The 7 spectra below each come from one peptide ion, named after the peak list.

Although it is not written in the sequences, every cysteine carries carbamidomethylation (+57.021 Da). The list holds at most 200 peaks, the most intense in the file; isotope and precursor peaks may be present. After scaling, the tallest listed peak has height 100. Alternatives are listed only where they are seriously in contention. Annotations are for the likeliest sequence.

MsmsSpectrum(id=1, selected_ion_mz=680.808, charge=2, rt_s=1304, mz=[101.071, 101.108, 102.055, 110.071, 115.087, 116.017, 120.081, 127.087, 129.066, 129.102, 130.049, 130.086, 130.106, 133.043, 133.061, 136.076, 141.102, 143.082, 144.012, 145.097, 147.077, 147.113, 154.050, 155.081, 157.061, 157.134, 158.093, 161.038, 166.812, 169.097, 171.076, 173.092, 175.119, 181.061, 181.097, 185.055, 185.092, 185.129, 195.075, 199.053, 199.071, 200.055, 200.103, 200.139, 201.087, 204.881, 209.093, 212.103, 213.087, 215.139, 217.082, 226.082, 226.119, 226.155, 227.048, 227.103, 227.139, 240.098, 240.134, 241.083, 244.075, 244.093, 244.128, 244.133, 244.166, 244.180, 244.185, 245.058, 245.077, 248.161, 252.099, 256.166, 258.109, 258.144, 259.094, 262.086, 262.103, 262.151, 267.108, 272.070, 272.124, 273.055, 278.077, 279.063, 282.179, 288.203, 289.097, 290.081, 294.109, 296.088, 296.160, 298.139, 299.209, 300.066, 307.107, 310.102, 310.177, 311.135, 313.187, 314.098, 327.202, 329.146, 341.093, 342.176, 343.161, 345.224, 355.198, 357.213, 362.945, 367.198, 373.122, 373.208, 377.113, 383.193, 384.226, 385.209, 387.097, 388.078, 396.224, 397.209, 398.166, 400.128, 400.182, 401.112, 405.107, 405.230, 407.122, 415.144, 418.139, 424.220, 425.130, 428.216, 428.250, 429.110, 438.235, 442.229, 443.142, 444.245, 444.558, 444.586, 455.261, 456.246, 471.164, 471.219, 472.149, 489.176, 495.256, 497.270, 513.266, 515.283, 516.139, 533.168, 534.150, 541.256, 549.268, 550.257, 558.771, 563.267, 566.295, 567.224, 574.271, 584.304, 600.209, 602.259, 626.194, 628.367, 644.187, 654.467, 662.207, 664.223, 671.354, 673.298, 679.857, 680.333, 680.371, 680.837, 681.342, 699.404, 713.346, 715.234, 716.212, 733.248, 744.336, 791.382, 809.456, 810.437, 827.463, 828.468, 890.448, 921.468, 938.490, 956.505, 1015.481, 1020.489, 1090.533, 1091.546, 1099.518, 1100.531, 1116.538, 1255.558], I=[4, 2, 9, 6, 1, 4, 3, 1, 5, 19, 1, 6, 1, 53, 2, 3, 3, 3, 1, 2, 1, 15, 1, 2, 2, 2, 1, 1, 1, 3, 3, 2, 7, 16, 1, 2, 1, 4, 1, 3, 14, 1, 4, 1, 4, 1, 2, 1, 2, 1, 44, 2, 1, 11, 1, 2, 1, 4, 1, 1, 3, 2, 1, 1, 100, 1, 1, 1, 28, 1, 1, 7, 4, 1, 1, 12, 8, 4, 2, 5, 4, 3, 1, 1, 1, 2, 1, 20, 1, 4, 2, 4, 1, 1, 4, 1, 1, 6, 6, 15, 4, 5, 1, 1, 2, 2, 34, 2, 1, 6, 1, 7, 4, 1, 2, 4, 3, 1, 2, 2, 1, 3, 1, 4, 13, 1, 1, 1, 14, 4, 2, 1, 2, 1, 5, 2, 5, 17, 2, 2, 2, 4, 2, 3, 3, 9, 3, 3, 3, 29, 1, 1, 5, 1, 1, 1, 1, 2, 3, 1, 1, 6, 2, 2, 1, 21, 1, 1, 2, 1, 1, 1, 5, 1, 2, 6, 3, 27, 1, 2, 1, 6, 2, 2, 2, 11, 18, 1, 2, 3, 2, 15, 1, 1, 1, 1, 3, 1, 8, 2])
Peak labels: y1 at 147.113; y2 at 244.166; y3 at 373.208; y4 at 444.245; y5 at 515.283; y6 at 628.367; y7 at 699.404; y8 at 827.463; y9 at 956.505; y10 at 1116.538; y10²⁺ at 558.771; b2 at 245.077; b3 at 405.107; b4 at 534.150; b5 at 662.207; b6 at 733.248; y1-H2O at 129.102; y1-NH3 at 130.086; y2-H2O at 226.155; y2-NH3 at 227.139; y3-H2O at 355.198; y5-H2O at 497.270; y8-H2O at 809.456; y8-NH3 at 810.437; y8-H2O²⁺ at 405.230; y9-H2O at 938.490; y10-NH3 at 1099.518; y10-NH3²⁺ at 550.257; b3-H2O at 387.097; b4-H2O at 516.139; b6-H2O at 715.234; b6-NH3 at 716.212; a2 at 217.082; a3 at 377.113; int. AA-CO at 115.087; int. AA at 143.082; int. AL-CO at 157.134; int. AE-CO at 173.092; int. AL at 185.129; int. QA at 200.103; int. AE at 201.087; int. EP-H2O at 209.093; int. EP at 227.103; int. EQ-H2O at 240.098; int. ALA at 256.166; int. EQ at 258.109; int. EC-CO at 262.086; int. EC-H2O at 272.070; int. AAE at 272.124; int. EC at 290.081; int. AEP at 298.139; int. EQA-H2O at 311.135; int. QAL at 313.187; int. ALAA at 327.202; int. EQA at 329.146; int. QALA at 384.226; int. LAAE at 385.209; int. CEQ-H2O at 400.128; int. CEQ at 418.139; int. EQAL at 442.229; int. CEQA at 489.176; Q immonium at 101.071; K immonium at 101.108; E immonium at 102.055; C(cam) immonium at 133.043; y1-H2O M+1 at 130.106; y8 M+1 at 828.468
Best hit: DECEQALAAEPK
Confidence: confident

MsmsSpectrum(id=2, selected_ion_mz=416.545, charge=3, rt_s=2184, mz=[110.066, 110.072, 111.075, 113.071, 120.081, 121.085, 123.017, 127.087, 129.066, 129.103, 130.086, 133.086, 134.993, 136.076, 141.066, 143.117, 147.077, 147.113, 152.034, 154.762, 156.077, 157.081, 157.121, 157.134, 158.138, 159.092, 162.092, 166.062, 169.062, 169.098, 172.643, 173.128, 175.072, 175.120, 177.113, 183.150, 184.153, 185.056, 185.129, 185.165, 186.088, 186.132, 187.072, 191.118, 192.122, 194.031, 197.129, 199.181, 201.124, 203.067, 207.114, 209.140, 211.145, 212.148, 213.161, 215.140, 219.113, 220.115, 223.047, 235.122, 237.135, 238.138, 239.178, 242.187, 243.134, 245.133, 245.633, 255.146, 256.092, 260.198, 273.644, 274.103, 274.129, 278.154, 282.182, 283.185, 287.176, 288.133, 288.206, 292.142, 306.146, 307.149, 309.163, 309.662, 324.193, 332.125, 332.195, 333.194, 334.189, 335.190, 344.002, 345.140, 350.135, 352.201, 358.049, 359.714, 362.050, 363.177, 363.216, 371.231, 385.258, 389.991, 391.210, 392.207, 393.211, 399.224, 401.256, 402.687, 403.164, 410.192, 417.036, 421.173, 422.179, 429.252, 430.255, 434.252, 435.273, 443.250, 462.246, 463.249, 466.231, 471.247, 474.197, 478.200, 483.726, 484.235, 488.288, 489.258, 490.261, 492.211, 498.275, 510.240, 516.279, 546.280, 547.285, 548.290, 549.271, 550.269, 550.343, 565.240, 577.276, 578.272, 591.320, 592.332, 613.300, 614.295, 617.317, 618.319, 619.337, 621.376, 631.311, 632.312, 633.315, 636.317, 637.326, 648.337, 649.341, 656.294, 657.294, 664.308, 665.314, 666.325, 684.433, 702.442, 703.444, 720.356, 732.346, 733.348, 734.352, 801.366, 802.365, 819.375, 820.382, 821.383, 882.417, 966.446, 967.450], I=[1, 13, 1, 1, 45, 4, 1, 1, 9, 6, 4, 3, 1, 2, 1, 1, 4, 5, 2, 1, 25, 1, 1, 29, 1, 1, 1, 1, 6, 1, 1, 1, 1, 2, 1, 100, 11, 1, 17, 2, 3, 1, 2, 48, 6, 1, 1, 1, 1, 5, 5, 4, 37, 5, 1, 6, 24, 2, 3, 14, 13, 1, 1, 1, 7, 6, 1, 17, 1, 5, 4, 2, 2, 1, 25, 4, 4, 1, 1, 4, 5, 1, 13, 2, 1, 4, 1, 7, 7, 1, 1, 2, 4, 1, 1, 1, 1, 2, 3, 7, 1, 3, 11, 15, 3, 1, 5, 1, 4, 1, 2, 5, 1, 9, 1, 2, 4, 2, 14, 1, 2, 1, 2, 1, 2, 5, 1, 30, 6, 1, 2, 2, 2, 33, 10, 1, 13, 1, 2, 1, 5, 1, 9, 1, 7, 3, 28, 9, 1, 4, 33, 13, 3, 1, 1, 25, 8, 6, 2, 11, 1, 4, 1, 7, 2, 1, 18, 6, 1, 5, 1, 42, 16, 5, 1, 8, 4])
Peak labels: y1 at 156.077; y2 at 255.146; y3 at 392.207; y4 at 489.258; y4²⁺ at 245.133; y5 at 546.280; y5²⁺ at 273.644; y6 at 617.317; y6²⁺ at 309.163; y7 at 732.346; y8 at 819.375; y8²⁺ at 410.192; y9 at 966.446; y9²⁺ at 483.726; b2 at 211.145; b3 at 282.182; b4 at 429.252; b5 at 516.279; b6 at 631.311; y2-H2O at 237.135; y4-H2O at 471.247; y8-H2O at 801.366; y10-H2O²⁺ at 510.240; b5-H2O at 498.275; b6-H2O at 613.300; a2 at 183.150; a4 at 401.256; a5 at 488.288; int. AG at 129.066; int. LA-CO at 157.134; int. SD-CO at 175.072; int. SD-H2O at 185.056; int. LA at 185.129; int. DA at 187.072; int. AF-CO at 191.118; int. SD at 203.067; int. AF at 219.113; int. PH at 235.122; int. SDA-H2O at 256.092; int. SDA at 274.103; int. AFS-H2O at 288.133; int. GPH at 292.142; int. AFS at 306.146; int. FSD-H2O at 332.125; int. LAF at 332.195; int. PHV at 334.189; int. FSD at 350.135; int. AGPH at 363.177; int. GPHV at 391.210; int. AFSD at 421.173; H immonium at 110.072; F immonium at 120.081; H immonium M+1 at 111.075; F immonium M+1 at 121.085; y1 M+1 at 157.081; int. LA-CO M+1 at 158.138; a2 M+1 at 184.153; int. LA M+1 at 186.132; int. AF-CO M+1 at 192.122; b2 M+1 at 212.148; int. AF M+1 at 220.115; y2-H2O M+1 at 238.138; y4²⁺ M+1 at 245.633; b3 M+1 at 283.185; int. AFS M+1 at 307.149; y6²⁺ M+1 at 309.662; int. PHV M+1 at 335.190; y3 M+1 at 393.211; int. AFSD M+1 at 422.179; b4 M+1 at 430.255; y4 M+1 at 490.261; y5 M+1 at 547.285; y5 M+2 at 548.290; y6 M+1 at 618.319; b6 M+1 at 632.312; b6 M+2 at 633.315; y7 M+1 at 733.348; y7 M+2 at 734.352; y8-H2O M+1 at 802.365; y8 M+1 at 820.382; y8 M+2 at 821.383; y9 M+1 at 967.450
Best hit: PLAFSDAGPHVH
Confidence: confident

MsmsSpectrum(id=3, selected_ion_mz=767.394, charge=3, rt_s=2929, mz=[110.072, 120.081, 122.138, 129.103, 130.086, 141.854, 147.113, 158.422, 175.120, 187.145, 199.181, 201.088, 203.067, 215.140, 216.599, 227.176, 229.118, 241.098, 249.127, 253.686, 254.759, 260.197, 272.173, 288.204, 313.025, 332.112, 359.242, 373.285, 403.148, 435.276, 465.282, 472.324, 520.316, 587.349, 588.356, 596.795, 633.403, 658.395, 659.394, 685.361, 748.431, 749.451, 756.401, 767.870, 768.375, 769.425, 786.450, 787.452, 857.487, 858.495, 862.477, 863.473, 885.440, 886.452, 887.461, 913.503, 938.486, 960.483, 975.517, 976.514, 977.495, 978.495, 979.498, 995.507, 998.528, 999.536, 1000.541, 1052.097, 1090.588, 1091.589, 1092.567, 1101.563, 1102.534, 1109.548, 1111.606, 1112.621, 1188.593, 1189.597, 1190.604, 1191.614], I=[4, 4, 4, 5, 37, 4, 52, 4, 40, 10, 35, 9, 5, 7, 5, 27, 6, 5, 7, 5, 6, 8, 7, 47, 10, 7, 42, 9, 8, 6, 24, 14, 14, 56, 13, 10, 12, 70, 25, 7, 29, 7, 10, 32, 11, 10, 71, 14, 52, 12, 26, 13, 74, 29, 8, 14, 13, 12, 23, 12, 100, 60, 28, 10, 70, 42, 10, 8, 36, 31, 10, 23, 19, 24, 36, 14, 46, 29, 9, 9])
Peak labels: y1 at 175.120; y2 at 288.204; y3 at 359.242; y4 at 472.324; y5 at 587.349; y6 at 658.395; y7 at 786.450; y8 at 857.487; y10 at 1101.563; y11 at 1188.593; b6 at 685.361; b7 at 756.401; b8 at 885.440; b9 at 998.528; b10 at 1111.606; y7-NH3 at 769.425; int. LI-CO at 199.181; int. EA at 201.088; int. SD at 203.067; int. LI at 227.176; int. DL at 229.118; int. SDE at 332.112; int. SDEA at 403.148; y5 M+1 at 588.356; y6 M+1 at 659.394; y7 M+1 at 787.452; y8 M+1 at 858.495; b9 M+1 at 999.536; b9 M+2 at 1000.541; y11 M+1 at 1189.597; y11 M+2 at 1190.604; y11 M+3 at 1191.614
Best hit: RIAQSEAELISDEAQADLALR with an M+1 precursor
Confidence: fairly confident

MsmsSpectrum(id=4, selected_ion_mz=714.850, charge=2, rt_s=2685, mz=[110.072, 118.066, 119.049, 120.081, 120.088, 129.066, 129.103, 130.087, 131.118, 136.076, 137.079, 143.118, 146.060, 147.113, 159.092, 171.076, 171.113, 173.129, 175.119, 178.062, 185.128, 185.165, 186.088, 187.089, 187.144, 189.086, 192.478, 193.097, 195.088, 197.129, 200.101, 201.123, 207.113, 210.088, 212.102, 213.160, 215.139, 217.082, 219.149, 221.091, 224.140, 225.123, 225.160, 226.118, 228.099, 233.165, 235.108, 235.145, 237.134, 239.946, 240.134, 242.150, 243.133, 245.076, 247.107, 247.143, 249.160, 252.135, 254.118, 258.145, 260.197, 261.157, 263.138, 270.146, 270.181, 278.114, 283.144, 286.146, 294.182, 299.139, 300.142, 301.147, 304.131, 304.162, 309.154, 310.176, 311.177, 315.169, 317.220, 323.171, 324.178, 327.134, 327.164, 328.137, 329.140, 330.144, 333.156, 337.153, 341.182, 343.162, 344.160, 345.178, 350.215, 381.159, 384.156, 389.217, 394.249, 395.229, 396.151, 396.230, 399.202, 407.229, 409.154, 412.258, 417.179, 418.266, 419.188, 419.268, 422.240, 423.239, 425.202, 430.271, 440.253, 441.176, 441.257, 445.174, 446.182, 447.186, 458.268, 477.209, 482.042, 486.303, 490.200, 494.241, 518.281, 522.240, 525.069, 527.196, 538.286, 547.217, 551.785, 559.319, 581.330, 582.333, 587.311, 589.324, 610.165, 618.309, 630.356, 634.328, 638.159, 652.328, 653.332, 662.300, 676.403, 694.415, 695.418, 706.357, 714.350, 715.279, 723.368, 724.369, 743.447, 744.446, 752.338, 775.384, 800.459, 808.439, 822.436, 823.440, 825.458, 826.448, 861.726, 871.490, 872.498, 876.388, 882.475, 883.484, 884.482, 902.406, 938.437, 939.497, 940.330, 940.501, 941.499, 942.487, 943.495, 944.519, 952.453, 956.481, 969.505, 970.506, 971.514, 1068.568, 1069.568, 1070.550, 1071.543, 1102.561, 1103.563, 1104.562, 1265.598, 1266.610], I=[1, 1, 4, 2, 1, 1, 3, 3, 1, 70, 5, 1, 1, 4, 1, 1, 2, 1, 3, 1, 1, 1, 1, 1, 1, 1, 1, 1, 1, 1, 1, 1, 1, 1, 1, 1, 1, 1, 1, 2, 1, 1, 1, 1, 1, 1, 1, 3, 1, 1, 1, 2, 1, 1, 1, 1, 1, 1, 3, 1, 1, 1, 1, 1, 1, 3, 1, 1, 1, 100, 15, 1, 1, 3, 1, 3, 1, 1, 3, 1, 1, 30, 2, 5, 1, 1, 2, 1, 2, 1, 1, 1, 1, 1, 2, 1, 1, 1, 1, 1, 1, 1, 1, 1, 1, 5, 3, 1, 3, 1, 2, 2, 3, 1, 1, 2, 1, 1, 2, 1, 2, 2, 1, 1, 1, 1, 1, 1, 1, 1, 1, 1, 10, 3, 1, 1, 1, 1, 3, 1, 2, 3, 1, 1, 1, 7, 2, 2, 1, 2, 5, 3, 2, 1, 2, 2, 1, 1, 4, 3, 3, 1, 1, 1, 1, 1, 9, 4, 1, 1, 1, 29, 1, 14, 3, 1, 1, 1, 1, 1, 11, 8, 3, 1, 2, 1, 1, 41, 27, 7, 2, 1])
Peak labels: y1 at 147.113; y2 at 260.197; y3 at 317.220; y4 at 418.266; y5 at 581.330; y6 at 694.415; y7 at 825.458; y8 at 882.475; y9 at 939.497; y10 at 1102.561; y10²⁺ at 551.785; b2 at 327.134; b3 at 490.200; b4 at 547.217; y1-H2O at 129.103; y1-NH3 at 130.087; y6-H2O at 676.403; a2 at 299.139; int. GL-CO at 143.118; int. GL at 171.113; int. YG-CO at 193.097; int. YG at 221.091; int. YGG at 278.114; int. YYG at 384.156; int. YGGM at 409.154; int. YYGG at 441.176; Y immonium at 136.076; Y immonium M+1 at 137.079; a2 M+1 at 300.142; a2 M+2 at 301.147; b2 M+1 at 328.137; b2 M+2 at 329.140; y4 M+1 at 419.268; y5 M+1 at 582.333; y6 M+1 at 695.418; y8 M+1 at 883.484; y8 M+2 at 884.482; y9 M+1 at 940.501; y9 M+2 at 941.499; y10 M+1 at 1103.563; y10 M+2 at 1104.562
Best hit: YYYGGMIYTGLK
Confidence: confident

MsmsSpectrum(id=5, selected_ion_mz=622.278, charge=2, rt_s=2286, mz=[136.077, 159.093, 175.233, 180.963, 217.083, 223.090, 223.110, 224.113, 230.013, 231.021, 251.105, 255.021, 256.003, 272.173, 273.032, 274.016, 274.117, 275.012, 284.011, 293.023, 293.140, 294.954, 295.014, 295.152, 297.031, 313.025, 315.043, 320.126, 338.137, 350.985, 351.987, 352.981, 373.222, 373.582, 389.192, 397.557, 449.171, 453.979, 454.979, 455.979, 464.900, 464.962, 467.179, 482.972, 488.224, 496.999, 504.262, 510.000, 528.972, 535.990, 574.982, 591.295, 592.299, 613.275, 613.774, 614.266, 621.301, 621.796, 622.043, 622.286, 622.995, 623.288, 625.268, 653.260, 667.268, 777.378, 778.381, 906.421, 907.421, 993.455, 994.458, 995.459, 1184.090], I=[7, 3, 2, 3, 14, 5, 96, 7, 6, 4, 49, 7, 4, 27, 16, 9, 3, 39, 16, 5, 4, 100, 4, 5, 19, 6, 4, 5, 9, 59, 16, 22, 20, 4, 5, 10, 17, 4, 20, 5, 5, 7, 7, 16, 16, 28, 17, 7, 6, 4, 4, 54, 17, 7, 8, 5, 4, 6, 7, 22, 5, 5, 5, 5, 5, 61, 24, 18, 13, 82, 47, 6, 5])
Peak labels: y2 at 272.173; y3 at 373.222; y4 at 504.262; y5 at 591.295; y6 at 777.378; y6²⁺ at 389.192; y7 at 906.421; y8 at 993.455; b2 at 251.105; b3 at 338.137; b4 at 467.179; b5 at 653.260; y8-H2O²⁺ at 488.224; b3-H2O at 320.126; b4-H2O at 449.171; a2 at 223.110; a5 at 625.268; p-H2O²⁺ at 613.275; int. SE at 217.083; Y immonium at 136.077; W immonium at 159.093; a2 M+1 at 224.113; y5 M+1 at 592.299; p-H2O²⁺ M+1 at 613.774; y6 M+1 at 778.381; y7 M+1 at 907.421; y8 M+1 at 994.458; y8 M+2 at 995.459
Best hit: SYSEWSMTPR
Confidence: confident

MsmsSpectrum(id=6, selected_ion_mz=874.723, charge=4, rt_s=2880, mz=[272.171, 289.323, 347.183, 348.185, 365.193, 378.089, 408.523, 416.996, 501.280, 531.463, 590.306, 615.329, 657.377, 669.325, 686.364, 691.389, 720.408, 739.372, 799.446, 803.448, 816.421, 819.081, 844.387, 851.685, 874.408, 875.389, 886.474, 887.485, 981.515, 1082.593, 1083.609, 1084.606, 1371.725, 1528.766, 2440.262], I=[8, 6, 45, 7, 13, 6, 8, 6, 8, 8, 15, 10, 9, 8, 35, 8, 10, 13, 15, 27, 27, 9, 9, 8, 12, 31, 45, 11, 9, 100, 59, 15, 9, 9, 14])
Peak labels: y2 at 272.171; y4 at 501.280; y5 at 615.329; y6 at 686.364; y7 at 799.446; y8 at 886.474; y10 at 1082.593; b3 at 365.193; b5 at 590.306; b14²⁺ at 803.448; y6-NH3 at 669.325; b3-H2O at 347.183; b3-H2O M+1 at 348.185; y8 M+1 at 887.485
Best hit: HVQPQPQPKPQVQLHVQSQTQPVSLANTQPR
Confidence: fairly confident

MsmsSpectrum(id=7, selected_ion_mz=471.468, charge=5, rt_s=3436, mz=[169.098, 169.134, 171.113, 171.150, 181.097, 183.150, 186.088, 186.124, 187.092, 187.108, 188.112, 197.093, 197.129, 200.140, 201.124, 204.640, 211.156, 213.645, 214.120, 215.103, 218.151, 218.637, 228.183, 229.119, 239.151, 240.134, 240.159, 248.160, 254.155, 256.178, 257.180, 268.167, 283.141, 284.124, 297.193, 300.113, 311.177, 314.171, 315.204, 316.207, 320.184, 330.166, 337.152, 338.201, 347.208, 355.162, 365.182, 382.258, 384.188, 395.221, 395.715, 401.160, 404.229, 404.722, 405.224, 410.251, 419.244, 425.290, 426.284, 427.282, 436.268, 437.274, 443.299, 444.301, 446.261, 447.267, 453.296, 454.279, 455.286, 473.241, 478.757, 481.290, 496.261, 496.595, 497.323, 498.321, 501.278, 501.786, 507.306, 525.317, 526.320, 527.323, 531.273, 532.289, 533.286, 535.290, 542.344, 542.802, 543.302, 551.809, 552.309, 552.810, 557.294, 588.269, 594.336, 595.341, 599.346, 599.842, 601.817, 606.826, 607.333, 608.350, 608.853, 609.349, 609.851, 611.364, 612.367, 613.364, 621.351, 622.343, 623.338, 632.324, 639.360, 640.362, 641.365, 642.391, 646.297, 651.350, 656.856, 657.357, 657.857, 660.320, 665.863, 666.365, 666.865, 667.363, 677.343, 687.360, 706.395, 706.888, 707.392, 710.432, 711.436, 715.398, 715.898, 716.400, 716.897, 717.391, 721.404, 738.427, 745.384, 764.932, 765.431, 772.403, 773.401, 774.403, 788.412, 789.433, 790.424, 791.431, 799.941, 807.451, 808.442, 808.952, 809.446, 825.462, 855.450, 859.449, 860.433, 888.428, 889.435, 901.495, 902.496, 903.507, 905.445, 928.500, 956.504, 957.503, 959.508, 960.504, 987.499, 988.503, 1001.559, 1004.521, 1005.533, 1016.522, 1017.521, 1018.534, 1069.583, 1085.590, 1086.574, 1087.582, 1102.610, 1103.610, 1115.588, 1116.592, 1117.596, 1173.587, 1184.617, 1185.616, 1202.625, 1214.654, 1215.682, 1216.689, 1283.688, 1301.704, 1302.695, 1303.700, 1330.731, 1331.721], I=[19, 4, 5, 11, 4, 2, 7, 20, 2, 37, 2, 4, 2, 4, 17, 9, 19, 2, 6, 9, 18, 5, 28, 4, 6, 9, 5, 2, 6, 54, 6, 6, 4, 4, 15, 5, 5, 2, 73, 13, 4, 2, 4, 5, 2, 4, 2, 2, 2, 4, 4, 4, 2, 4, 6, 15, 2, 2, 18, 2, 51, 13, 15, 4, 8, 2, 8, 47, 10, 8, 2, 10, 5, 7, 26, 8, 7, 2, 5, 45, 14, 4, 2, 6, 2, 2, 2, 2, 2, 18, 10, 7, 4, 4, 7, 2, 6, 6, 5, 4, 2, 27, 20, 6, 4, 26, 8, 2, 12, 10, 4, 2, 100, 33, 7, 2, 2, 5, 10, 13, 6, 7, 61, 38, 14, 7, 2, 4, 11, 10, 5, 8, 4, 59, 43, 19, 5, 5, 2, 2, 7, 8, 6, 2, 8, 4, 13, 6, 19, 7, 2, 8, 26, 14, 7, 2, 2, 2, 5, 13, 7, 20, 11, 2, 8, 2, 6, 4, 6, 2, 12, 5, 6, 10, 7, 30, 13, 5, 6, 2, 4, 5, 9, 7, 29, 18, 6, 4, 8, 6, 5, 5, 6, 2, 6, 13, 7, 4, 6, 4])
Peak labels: y2 at 218.151; y3 at 315.204; y4 at 443.299; y8 at 1001.559; y8²⁺ at 501.278; y9 at 1102.610; y9²⁺ at 551.809; y10 at 1215.682; y10²⁺ at 608.350; y11 at 1330.731; y11²⁺ at 665.863; y12²⁺ at 715.398; y13²⁺ at 764.932; y14²⁺ at 808.442; b2 at 256.178; b4 at 454.279; b5 at 525.317; b6 at 639.360; b6²⁺ at 320.184; b7 at 738.427; b8 at 825.462; y2-H2O at 200.140; y2-NH3 at 201.124; y3-H2O at 297.193; y4-H2O at 425.290; y9-NH3 at 1085.590; y9-H2O²⁺ at 542.802; y10-H2O²⁺ at 599.346; y10-NH3²⁺ at 599.842; y11-H2O²⁺ at 656.856; y12-H2O²⁺ at 706.395; y12-NH3²⁺ at 706.888; y14-NH3²⁺ at 799.941; b2-NH3 at 239.151; b4-H2O at 436.268; b4-H2O²⁺ at 218.637; b5-H2O at 507.306; b5-H2O²⁺ at 254.155; b6-H2O at 621.351; b6-H2O²⁺ at 311.177; b7-NH3 at 721.404; b8-H2O at 807.451; b8-H2O²⁺ at 404.229; b8-NH3²⁺ at 404.722; a2 at 228.183; a4 at 426.284; a5 at 497.323; a6 at 611.364; a7 at 710.432; int. PA at 169.098; int. VP-CO at 169.134; int. AN at 186.088; int. NV-CO at 186.124; int. VS at 187.108; int. VP at 197.129; int. NV at 214.120; int. VD at 215.103; int. DL at 229.119; int. VVD at 314.171; int. DLT at 330.166; int. PTAN at 384.188; int. LTCR at 531.273; int. AN M+1 at 187.092; int. VS M+1 at 188.112; b2 M+1 at 257.180; y3 M+1 at 316.207; b4-H2O M+1 at 437.274; y4 M+1 at 444.301; b4 M+1 at 455.286; b5 M+1 at 526.320; b5 M+2 at 527.323; y9-H2O²⁺ M+1 at 543.302; y9²⁺ M+1 at 552.309; y9²⁺ M+2 at 552.810; y10²⁺ M+1 at 608.853; y10²⁺ M+2 at 609.349; y10²⁺ M+3 at 609.851; a6 M+1 at 612.367; b6 M+1 at 640.362; b6 M+2 at 641.365; y11-H2O²⁺ M+1 at 657.357; y11-H2O²⁺ M+2 at 657.857; y11²⁺ M+1 at 666.365; y11²⁺ M+2 at 666.865; y11²⁺ M+3 at 667.363; y12-NH3²⁺ M+1 at 707.392; a7 M+1 at 711.436; y12²⁺ M+1 at 715.898; y12²⁺ M+2 at 716.400; y12²⁺ M+3 at 716.897; y13²⁺ M+1 at 765.431; y9 M+1 at 1103.610; y10 M+1 at 1216.689
Best hit: RVPTANVSVVDLTCRLEKPAK
Confidence: confident

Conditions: Species: Homo sapiens. Fragmentation was carried out by HCD.